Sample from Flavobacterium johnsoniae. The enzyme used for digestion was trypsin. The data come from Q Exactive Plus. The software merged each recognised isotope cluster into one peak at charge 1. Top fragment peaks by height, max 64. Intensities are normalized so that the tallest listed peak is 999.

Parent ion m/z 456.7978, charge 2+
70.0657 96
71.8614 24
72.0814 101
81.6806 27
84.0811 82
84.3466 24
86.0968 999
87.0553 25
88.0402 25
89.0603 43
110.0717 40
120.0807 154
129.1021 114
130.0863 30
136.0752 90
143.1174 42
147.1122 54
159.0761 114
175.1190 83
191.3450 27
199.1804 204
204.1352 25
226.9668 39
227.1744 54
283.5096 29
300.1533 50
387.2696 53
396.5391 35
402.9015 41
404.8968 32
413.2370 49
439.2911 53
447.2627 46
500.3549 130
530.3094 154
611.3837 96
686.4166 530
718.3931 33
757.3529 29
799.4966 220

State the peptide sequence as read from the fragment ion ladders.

With m/z 456.7978 and charge 2+, the precursor has a neutral mass of 911.581 Da.

y ladder, read from the C-terminal end, beginning with water plus a proton (19.018):
y1 175.1190: +156.1012 = R
y3 387.2696: +212.1506 = maybe L/I + V; order not shown
y4 500.3549: +113.0853 = L/I
y? 686.4166: +186.0617 = maybe W, or A + D, or E + G; order not shown
y? 799.4966: +113.0800 = L/I
From the last y ion to the whole peptide (MH+): 113.09 = L/I

From the N-terminus, the b series, with one proton (1.007) as its origin:
b2 227.1744: +226.1671 = tentatively L/I + L/I
b? 413.2370: +186.0626 = maybe W, or A + D, or E + G; order not shown

Reading, N- to C-terminus: LL<186.0626>L<212.1506>R (unresolved stretches are given as masses). L = Leu or Ile.

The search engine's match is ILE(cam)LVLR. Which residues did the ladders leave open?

The gap of 186.0626 is E(cam), calculated 186.064.
The gap of 212.1506 is VL, calculated 212.152.
Peptide mass: 911.580 Da (calculated).

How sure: probable, 90%
Fragment ions: {"immonium V": 72.0814, "immonium L/I": 86.0968, "y1": 175.1190, "a2": 199.1804, "b2": 227.1744, "internal LE(cam)": 300.1533, "y3": 387.2696, "b3": 413.2370, "y4": 500.3549, "y5": 686.4166, "y6": 799.4966}